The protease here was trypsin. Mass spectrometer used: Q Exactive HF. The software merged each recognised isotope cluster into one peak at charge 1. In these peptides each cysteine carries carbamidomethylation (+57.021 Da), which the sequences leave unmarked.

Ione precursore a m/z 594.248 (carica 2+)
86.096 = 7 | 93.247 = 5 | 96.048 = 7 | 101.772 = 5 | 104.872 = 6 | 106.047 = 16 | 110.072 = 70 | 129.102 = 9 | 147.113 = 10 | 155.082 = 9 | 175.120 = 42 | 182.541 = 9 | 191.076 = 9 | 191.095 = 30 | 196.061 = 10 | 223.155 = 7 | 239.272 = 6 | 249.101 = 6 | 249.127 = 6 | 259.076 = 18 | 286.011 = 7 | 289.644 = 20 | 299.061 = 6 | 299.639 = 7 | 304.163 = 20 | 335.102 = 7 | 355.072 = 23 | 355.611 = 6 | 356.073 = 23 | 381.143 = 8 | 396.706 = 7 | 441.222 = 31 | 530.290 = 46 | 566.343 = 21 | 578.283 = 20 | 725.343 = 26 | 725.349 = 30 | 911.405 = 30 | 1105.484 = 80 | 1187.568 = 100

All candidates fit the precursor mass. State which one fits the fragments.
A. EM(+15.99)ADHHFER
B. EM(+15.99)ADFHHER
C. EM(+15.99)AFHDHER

B, i.e. EM(+15.99)ADFHHER.

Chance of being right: 99%
Explained peaks:
| m/z | ion |
|---|---|
| 175.120 | y1+ |
| 304.163 | y2+ |
| 441.222 | y3+ |
| 578.283 | y4+ |
| 289.644 | y4++ |
| 725.349 | y5+ |
| 911.405 | y7+ |
| 259.076 | b2-H2O+ |
| 110.072 | imm. H |